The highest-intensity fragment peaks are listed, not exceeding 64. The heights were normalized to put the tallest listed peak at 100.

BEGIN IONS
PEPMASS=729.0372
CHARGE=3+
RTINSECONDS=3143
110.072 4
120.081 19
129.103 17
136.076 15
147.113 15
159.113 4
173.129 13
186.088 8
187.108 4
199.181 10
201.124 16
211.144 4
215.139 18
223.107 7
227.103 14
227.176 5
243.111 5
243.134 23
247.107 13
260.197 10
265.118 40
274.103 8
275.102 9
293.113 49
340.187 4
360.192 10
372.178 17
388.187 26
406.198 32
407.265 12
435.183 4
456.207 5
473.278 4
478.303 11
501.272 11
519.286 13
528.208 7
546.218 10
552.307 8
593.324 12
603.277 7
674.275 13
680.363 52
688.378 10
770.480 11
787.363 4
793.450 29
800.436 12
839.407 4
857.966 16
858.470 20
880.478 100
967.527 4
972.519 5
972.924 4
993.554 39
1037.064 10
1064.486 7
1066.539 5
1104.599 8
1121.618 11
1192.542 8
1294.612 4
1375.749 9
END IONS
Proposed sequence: EYLISDTGGQQLSISDAFIK
Probability: 0.99
Formula: C97H153N23O34 | Monoisotopic mass: 2184.0950 Da | Precursor error: -2.4 ppm | Explained intensity: 68% | Cleavages seen: 13 of 19 | Source protein: 1-phosphatidylinositol 3-phosphate 5-kinase (PIKFYVE, Q9Y2I7) | Organism: Homo sapiens | Observed mass: 2184.090 Da
Peak labels: immonium F = 120.081, y1-H2O = 129.103, immonium Y = 136.076, y1 = 147.113, internal IS-CO = 173.129, internal GQ = 186.088, internal LI-CO = 199.181, internal IS = 201.124, internal LI = 227.176, internal GGQ = 243.111, y2 = 260.197, a2 = 265.118, internal DTG = 274.103, b2-H2O = 275.102, b2 = 293.113, b3-H2O = 388.187, b3 = 406.198, y3 = 407.265, y4 = 478.303, b4-H2O = 501.272, b4 = 519.286, y10-H2O^2 = 552.307, y5 = 593.324, y6 = 680.363, y7 = 793.450, y8 = 880.478, y9 = 993.554, b10 = 1064.486, y10-NH3 = 1104.599, y10 = 1121.618, b11 = 1192.542

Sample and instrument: The origin of the sample is Homo sapiens. Enzyme: trypsin. The data were collected using HCD fragmentation.